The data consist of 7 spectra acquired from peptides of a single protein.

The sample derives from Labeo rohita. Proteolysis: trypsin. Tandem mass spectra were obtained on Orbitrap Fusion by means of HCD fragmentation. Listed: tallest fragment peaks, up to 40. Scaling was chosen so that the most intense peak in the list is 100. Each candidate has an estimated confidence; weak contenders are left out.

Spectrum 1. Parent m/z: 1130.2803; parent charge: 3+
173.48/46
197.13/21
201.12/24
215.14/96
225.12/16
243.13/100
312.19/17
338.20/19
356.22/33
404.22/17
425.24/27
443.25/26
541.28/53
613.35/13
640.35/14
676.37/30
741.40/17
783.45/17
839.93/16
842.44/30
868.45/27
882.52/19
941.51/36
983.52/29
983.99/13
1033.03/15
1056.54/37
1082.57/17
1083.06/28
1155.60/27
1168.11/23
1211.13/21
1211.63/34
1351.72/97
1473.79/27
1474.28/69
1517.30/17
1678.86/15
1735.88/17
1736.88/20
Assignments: 197.13 -> PV internal, 201.12 -> IS internal, 215.14 -> a_2, 225.12 -> b_2-H2O, 243.13 -> b_2, 312.19 -> PLT internal, 338.20 -> b_3-H2O, 356.22 -> b_3, 404.22 -> y_3, 425.24 -> b_4-H2O, 443.25 -> b_4, 541.28 -> y_4, 613.35 -> PLTTLS internal, 640.35 -> y_5, 676.37 -> y_12^2+, 741.40 -> y_6, 839.93 -> y_15^2+, 842.44 -> y_7, 868.45 -> y_16^2+, 941.51 -> y_8, 1033.03 -> y_19^2+, 1056.54 -> y_9, 1155.60 -> y_10, 1211.13 -> y_23^2+, 1211.63 -> y_23^2+ M+1, 1351.72 -> y_12, 1473.79 -> y_28^2+, 1474.28 -> y_28^2+ M+1, 1517.30 -> y_29^2+, 1678.86 -> y_15, 1735.88 -> y_16, 1736.88 -> y_16 M+1
Peptide: EIISPLTTLSGIVVTEGPTEPVVDVTTVHTQR [99%]

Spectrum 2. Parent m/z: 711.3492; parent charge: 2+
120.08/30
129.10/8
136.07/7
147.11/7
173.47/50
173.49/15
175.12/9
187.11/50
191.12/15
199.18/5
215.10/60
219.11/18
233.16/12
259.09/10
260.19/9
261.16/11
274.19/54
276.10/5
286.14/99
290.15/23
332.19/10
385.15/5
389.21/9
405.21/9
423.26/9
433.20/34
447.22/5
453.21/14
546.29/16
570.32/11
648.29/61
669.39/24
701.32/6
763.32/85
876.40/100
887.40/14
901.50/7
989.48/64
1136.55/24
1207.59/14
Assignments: 120.08 -> immonium F, 175.12 -> y_1, 187.11 -> a_2, 191.12 -> AF-CO internal, 215.10 -> b_2, 219.11 -> AF internal, 233.16 -> FL-CO internal, 261.16 -> FL internal, 274.19 -> y_2, 286.14 -> b_3, 332.19 -> AFL internal, 389.21 -> y_3, 405.21 -> a_4, 433.20 -> b_4, 546.29 -> b_5, 648.29 -> y_6, 763.32 -> y_7, 876.40 -> y_8, 989.48 -> y_9, 1136.55 -> y_10, 1207.59 -> y_11
Peptide: DVAFLIDGSDDVR [99%]

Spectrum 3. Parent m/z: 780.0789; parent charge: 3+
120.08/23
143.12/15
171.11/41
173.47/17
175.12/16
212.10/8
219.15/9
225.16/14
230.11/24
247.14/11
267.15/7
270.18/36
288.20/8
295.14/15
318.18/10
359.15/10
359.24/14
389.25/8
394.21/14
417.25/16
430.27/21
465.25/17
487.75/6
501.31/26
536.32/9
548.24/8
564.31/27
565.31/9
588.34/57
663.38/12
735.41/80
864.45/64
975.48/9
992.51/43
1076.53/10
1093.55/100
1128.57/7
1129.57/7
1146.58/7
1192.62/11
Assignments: 120.08 -> immonium F, 143.12 -> a_2, 171.11 -> b_2, 175.12 -> y_1, 212.10 -> PN internal, 219.15 -> VF-CO internal, 230.11 -> TQ internal, 247.14 -> VF internal, 267.15 -> FF-CO internal, 270.18 -> b_3, 288.20 -> y_2, 295.14 -> FF internal, 318.18 -> AVF internal, 359.15 -> TQE internal, 359.24 -> y_3, 389.25 -> a_4, 394.21 -> VFF internal, 417.25 -> b_4, 430.27 -> y_4, 465.25 -> AVFF internal, 487.75 -> y_9-H2O^2+, 501.31 -> y_5, 536.32 -> a_5, 564.31 -> b_5, 588.34 -> y_6, 663.38 -> b_6, 735.41 -> y_7, 864.45 -> y_8, 975.48 -> y_9-NH3, 992.51 -> y_9, 1076.53 -> y_10-NH3, 1093.55 -> y_10, 1128.57 -> b_11-H2O, 1129.57 -> b_11-NH3, 1146.58 -> b_11, 1192.62 -> y_11
Peptide: VAVFFVNGPNTVTQEFSAAALR [99%]

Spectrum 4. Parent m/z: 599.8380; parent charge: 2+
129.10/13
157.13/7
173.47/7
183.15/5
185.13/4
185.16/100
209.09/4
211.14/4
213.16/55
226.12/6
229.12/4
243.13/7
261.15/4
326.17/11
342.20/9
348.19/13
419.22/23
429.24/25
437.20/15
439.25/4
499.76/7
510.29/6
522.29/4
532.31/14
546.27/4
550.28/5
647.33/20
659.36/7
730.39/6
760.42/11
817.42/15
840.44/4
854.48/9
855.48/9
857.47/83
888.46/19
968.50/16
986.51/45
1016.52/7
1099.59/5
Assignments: 129.10 -> y_1-H2O, 183.15 -> PL-CO internal, 185.16 -> a_2, 211.14 -> PL internal, 213.16 -> b_2, 229.12 -> LD internal, 243.13 -> IE internal, 261.15 -> y_2, 326.17 -> PLD internal, 342.20 -> b_3, 348.19 -> y_3, 419.22 -> y_4, 429.24 -> y_8^2+, 439.25 -> b_4, 510.29 -> PLDIA internal, 532.31 -> y_5, 647.33 -> y_6, 760.42 -> y_7, 840.44 -> y_8-NH3, 857.47 -> y_8, 968.50 -> y_9-H2O, 986.51 -> y_9, 1099.59 -> y_10
Peptide: VIEPLDIASNK [99%]
Probably mixed in: ALQASALNAWR/2 at m/z 600.83, with 185.13 -> b_2, 546.27 -> y_4, 659.36 -> y_5, 730.39 -> y_6, 817.42 -> y_7, 888.46 -> y_8, 1016.52 -> y_9

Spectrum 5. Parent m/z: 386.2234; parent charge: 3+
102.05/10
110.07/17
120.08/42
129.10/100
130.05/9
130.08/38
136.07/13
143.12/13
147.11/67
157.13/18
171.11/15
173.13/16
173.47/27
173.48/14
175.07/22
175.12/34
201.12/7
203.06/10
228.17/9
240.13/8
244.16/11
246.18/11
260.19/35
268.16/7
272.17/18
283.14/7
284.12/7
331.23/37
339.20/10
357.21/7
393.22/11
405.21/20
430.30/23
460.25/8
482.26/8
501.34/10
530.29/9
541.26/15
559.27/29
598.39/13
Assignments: 102.05 -> immonium E, 129.10 -> y_1-H2O, 130.08 -> y_1-NH3, 143.12 -> AV-CO internal, 147.11 -> y_1, 171.11 -> AV internal, 175.07 -> a_2, 203.06 -> b_2, 228.17 -> VK internal, 260.19 -> y_2, 268.16 -> PAV internal, 284.12 -> b_3-H2O, 331.23 -> y_3, 339.20 -> PAVA internal, 357.21 -> VKE internal, 405.21 -> b_8-NH3^2+, 430.30 -> y_4, 501.34 -> y_5, 541.26 -> b_5-H2O, 559.27 -> b_5, 598.39 -> y_6
Peptide: DSVKEPAVALK [99%]

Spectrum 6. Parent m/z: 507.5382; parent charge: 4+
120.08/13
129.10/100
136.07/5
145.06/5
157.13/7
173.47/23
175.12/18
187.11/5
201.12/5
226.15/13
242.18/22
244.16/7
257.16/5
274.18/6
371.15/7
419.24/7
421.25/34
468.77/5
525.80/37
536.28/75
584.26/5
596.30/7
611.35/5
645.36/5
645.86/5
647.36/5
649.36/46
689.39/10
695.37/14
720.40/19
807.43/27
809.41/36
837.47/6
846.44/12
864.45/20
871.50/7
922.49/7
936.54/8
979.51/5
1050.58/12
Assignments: 120.08 -> immonium F, 145.06 -> GS internal, 175.12 -> y_1, 226.15 -> KP internal, 242.18 -> b_2, 257.16 -> y_2-NH3, 274.18 -> y_2, 371.15 -> PSAD internal, 419.24 -> b_8^2+, 421.25 -> y_3, 468.77 -> b_9^2+, 525.80 -> b_10^2+, 536.28 -> y_4, 584.26 -> PSADVN internal, 596.30 -> PKPSAD internal, 645.36 -> b_13-H2O^2+, 645.86 -> b_13-H2O^2+ M+1, 649.36 -> y_5, 720.40 -> y_6, 807.43 -> y_7, 837.47 -> b_8, 846.44 -> y_8-H2O, 864.45 -> y_8, 936.54 -> b_9, 1050.58 -> b_10
Peptide: IKPKPSADVNIGSALDFVR [98%]

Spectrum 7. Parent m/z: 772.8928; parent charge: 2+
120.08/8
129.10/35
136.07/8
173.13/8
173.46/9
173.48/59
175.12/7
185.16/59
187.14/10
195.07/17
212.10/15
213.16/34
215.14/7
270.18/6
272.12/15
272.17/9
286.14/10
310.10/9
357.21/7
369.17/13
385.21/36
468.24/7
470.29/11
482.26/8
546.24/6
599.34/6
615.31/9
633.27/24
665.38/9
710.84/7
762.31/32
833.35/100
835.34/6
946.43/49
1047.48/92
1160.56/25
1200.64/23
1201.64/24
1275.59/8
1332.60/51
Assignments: 175.12 -> y_1, 185.16 -> a_2, 187.14 -> IT-CO internal, 213.16 -> b_2, 215.14 -> IT internal, 270.18 -> b_3, 272.12 -> VGD internal, 272.17 -> y_2, 286.14 -> GDI internal, 357.21 -> a_4, 385.21 -> b_4, 546.24 -> y_4, 599.34 -> b_6, 633.27 -> y_5, 762.31 -> y_6, 833.35 -> y_7, 946.43 -> y_8, 1047.48 -> y_9, 1160.56 -> y_10, 1275.59 -> y_11, 1332.60 -> y_12
Peptide: LVGDITIAESNC(+57.02)PR [99%]

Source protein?
Collagen alpha-3(VI) chain-like protein (ROHU_018803, A0A498NB91).